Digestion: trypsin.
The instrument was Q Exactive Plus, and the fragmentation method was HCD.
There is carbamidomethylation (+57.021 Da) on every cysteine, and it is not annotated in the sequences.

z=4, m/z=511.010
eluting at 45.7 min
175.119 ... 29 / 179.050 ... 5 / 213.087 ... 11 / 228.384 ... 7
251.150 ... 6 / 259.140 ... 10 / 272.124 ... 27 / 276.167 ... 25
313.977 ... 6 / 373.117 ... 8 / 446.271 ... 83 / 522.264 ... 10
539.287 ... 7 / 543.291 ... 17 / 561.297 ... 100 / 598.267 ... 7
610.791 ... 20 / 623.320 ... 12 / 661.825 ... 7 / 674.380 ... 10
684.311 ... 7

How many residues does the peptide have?
Residues: 18.

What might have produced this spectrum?
- DGVLHTPKPDCFLDGITR - 99%

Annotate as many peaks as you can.
| m/z | ion |
|---|---|
| 175.119 | y1+ |
| 213.087 | int. PD |
| 251.150 | int. LH |
| 259.140 | y2-NH3+ |
| 272.124 | b3+ |
| 276.167 | y2+ |
| 373.117 | int. PDC |
| 446.271 | y4+ |
| 522.264 | b5+ |
| 543.291 | y5-H2O+ |
| 561.297 | y5+ |
| 598.267 | int. PKPDC |
| 610.791 | b11++ |
| 623.320 | b6+ |
| 674.380 | y6+ |
| 684.311 | b12++ |